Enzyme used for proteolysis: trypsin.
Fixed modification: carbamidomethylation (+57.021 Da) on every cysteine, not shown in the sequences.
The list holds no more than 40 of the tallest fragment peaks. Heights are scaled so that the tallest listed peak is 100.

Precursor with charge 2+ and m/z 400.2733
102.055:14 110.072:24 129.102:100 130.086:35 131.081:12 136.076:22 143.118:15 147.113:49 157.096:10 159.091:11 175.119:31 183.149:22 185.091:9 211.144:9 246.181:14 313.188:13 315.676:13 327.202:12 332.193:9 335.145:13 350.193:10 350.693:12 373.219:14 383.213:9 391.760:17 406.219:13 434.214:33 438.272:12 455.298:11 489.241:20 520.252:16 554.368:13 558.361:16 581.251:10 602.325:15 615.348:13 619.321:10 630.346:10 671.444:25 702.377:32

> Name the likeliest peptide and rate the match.
KLNVVVK
Confidence: very strong

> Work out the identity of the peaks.
y1 +K (147.113) | y2 +V (246.181) | y5 +NVV (558.361) | y6 +L (671.444) | b4 (455.298) | b5 +V (554.368) | y1-18 (129.102) | y1-17 (130.086) | b4-17 (438.272) | parent-17^2 (391.760) | internal NVV (313.188) | internal LNV (327.202)

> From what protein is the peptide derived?
Tissue factor (F3, P20352), residues 154 to 160.

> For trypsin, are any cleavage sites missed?
1, namely after K1.

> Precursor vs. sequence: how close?
m/z (calc) = 400.2736; error = -0.8 ppm.

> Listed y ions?
y1, y2, y5 and y6.